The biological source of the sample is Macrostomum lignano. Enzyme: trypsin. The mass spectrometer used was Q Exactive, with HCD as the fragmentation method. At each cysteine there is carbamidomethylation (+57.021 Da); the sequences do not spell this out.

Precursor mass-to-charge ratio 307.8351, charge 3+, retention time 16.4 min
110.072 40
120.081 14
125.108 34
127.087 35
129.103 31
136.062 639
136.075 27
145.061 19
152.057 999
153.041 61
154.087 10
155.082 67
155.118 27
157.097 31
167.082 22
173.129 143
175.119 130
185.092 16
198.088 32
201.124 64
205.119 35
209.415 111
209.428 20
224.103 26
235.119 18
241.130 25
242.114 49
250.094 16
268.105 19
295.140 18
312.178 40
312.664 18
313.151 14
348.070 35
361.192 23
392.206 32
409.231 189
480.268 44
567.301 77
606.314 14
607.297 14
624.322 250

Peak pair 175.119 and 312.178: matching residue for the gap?
The residue mass of histidine (H) is 137.059, which matches the gap of 137.059.

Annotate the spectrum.
110.072 (imm. H), 173.129 (a2), 175.119 (y1), 201.124 (b2), 205.119 (y3(2+)), 224.103 (internal SPG-H2O), 241.130 (y7(3+)), 242.114 (internal SPG), 312.178 (y2), 312.664 (y6(2+)), 313.151 (internal PGSA), 361.192 (y7(2+)), 392.206 (y3-NH3), 409.231 (y3), 480.268 (y4), 567.301 (y5), 606.314 (y6-H2O), 607.297 (y6-NH3), 624.322 (y6)

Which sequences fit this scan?
LSPGSAPHR
Chance of being right: 0.99
Also possible: nothing close